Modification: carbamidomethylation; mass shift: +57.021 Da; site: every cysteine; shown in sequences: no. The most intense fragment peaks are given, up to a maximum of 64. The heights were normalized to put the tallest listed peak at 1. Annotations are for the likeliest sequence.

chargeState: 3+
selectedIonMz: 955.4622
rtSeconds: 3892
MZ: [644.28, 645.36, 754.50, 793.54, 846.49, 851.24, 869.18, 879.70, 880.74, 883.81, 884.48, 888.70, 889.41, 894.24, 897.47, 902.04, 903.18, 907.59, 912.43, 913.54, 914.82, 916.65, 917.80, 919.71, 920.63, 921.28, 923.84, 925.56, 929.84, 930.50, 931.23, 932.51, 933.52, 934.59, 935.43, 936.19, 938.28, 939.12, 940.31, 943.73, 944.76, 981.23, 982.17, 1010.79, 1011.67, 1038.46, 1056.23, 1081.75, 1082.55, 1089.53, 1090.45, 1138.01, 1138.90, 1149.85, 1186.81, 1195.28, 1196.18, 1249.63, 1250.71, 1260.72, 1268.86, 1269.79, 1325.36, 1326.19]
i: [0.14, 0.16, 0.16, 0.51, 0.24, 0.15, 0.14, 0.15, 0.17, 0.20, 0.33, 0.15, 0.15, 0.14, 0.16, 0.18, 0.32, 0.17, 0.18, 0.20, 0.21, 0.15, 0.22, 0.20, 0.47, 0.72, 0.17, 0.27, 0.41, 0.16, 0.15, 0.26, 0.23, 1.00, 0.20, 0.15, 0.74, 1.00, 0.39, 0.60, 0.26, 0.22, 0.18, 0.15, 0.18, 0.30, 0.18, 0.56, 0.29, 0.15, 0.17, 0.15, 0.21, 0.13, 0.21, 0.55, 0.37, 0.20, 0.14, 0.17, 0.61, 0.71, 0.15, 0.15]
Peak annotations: 1268.86: y22++; 1081.75: y19++; 1195.28: y21++; 793.54: y14++; 981.23: y17++; 1056.23: b19++; 907.59: y16++; 754.50: y6+; 1138.01: y20++; 1325.36: y23++; 888.70: b16++; 1089.53: y9+
Call: NTLFNLSNFLDKSGSHGYDMSTFIR
Reliability: high
PTMs: none; Calculated monoisotopic mass: 2863.3599 Da; Intensity explained: 20%; Backbone bonds with an ion: 10 of 24; Observed mass: 2863.365 Da

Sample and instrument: Species sampled: Mus musculus. Enzymatic digestion was performed using trypsin. Recorded with CID fragmentation (instrument: Orbitrap Fusion ETD). Fragment tolerance: 0.5 m/z.